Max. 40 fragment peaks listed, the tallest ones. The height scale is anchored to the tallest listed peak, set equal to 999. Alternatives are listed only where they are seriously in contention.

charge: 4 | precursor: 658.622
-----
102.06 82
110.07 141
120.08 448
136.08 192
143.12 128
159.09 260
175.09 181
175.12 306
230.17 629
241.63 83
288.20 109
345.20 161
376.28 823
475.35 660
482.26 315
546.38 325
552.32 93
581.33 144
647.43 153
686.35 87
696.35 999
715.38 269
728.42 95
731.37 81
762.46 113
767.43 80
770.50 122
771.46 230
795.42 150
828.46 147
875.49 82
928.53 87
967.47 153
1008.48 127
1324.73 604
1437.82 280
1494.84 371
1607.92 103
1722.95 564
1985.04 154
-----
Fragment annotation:
376.28  y1
475.35  y2
546.38  y3
647.43  y4
762.46  y5
345.20  b1
482.26  b2
241.63  b2++
581.33  b3
696.35  b4
795.42  b5
967.47  b7
1324.73  b8
1437.82  b9
1494.84  b10
1607.92  b11
1722.95  b12
1985.04  b14
767.43  a5
110.07  imm(H)
120.08  imm(F)
230.17  tag ion
Proposed sequence: [TMT6plex]-DHVDVGDK[TMT6plex]LGLDFDTAVK[TMT6plex]
ID confidence: 99%
Formula: C109[13C]12H194N25[15N]3O36
Share of listed intensity explained: 74%
Backbone bonds with an ion: 16 of 17
Protein match: Serine--tRNA ligase (serS, Q0KDK9)
Protein positions: 138-155
Measured neutral mass: 2630.459 Da
Stretches of unproven order: G6-D7

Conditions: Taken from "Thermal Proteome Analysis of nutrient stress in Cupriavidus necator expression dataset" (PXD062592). Source organism: Cupriavidus necator H16. Sample details: strain: H16; material: cells. The digest was prepared with trypsin. Measured on Q Exactive. The software merged each recognised isotope cluster into one peak at charge 1.